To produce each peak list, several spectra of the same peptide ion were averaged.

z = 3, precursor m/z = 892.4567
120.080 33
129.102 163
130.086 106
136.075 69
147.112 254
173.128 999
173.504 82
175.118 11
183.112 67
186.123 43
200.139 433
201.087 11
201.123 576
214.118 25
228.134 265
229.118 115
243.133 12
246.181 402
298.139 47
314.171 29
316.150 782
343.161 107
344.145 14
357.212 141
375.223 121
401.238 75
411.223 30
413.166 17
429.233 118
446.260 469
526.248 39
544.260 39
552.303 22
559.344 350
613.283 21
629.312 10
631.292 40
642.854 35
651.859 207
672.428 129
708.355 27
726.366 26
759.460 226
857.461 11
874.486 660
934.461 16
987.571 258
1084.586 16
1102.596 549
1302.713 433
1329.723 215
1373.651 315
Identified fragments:
129.10  y1-H2O
130.09  y1-NH3
147.11  y1
173.13  int(LS-CO)
183.11  int(LS-H2O)
186.12  int(NV-CO)
200.14  int(NL-CO)
201.09  int(AE)
201.12  int(LS)
214.12  int(NV)
228.13  int(NL)
229.12  int(LD)
246.18  y2
298.14  int(LDS-H2O)
314.17  int(IAE)
316.15  int(LDS)
343.16  int(NLD)
344.15  int(DLD)
357.21  y3-H2O
375.22  y3
413.17  b4-NH3
429.23  y4-NH3
446.26  y4
526.25  b5-NH3
559.34  y5
672.43  y6
726.37  b7-NH3
759.46  y7
857.46  y8-NH3
874.49  y8
987.57  y9
1084.59  y10-H2O
1102.60  y10
1329.72  y12
Best hit: DTNVILSMDNSRNLDLDSIIAEVK
Estimated confidence: 80%
Alternatives: DTVNILSMDNSRNLDLDSIIAEVK (10%)
The peaks leave doubt about the order of one residue pair.

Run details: The biological source of the sample is Homo sapiens. MS2 fragmentation method: HCD.